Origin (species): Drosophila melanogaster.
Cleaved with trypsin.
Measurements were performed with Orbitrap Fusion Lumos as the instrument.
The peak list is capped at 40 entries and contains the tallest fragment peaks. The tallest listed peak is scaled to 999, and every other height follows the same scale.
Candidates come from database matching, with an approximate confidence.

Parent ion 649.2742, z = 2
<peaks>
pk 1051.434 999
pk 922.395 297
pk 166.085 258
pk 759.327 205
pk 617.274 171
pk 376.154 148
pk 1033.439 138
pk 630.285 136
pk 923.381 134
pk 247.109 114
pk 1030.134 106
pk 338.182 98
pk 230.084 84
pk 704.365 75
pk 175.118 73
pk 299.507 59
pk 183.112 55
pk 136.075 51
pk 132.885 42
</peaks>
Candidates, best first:
#1 VM(ox)EYEYEYR | firm
PTMs: oxidation on M2
Formula: C58H80N12O20S
Monoisotopic mass: 1296.5333 Da
Precursor error: +0.5 ppm
Backbone bonds with an ion: 6 of 8
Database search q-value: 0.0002
Protein match: Sister chromatid cohesion protein DCC1 (Dmel\CG11788, Q4V3Z5)
Species: Drosophila melanogaster
Measured neutral mass: 1296.534 Da
Order not fixed by the main ion series: V1-M2, Y6-E7
Interpreted peaks: y(1) at 175.12, y(2) at 338.18, y(4) at 630.29, y(5) at 759.33, y(6) at 922.40, y(7) at 1051.43, b(2) at 247.11, b(3) at 376.15, b(2)-CH4SO at 183.11, prec-CH4SO++ at 617.27, imm Y at 136.08